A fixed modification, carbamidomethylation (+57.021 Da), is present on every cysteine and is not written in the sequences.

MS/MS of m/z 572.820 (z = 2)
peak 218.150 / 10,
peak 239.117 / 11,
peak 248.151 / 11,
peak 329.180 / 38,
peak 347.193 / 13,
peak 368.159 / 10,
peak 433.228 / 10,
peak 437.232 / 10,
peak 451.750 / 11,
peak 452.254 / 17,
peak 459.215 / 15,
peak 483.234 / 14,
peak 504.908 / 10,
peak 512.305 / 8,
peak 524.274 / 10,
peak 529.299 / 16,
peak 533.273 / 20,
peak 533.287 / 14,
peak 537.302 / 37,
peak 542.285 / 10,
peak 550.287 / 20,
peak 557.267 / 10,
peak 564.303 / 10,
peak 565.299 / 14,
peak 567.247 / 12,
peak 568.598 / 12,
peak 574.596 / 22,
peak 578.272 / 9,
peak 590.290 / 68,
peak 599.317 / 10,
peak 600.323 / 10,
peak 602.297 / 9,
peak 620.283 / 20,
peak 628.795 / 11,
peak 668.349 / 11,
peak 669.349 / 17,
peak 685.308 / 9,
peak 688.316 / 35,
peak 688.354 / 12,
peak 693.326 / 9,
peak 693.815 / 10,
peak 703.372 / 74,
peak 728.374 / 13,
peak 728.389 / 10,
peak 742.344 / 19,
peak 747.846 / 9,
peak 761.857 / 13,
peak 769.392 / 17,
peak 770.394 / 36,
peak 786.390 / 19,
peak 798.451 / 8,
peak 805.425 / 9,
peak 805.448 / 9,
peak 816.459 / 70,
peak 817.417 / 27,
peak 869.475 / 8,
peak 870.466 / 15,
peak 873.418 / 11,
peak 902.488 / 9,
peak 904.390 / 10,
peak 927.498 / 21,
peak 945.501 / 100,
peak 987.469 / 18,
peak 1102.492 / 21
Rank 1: AKELLGWEAK
Conf.: 0.85
Other contenders: AKEILGWEAK (0.15)
Modified residues: none
Molecular formula: C53H85N13O15
Calculated mass: 1143.6288 Da
Explained intensity: 40%
Observed mass: 1143.625 Da
Order not shown by the fragments: A9-K10
Identified fragments (first sequence):
* 218.150 = y2
* 329.180 = b3
* 347.193 = y3
* 533.273 = y4
* 537.302 = y9++
* 564.303 = p-NH3++
* 590.290 = y5
* 703.372 = y6
* 798.451 = b7
* 816.459 = y7
* 927.498 = b8
* 945.501 = y8

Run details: Origin (species): Flavobacterium sp. F52. Sample details: strain: DSM2064 (UW101); material: whole cells; medium: minimal A medium with xyloglucan. The protein sample was treated with trypsin for digestion. Spectrometer: Orbitrap Fusion.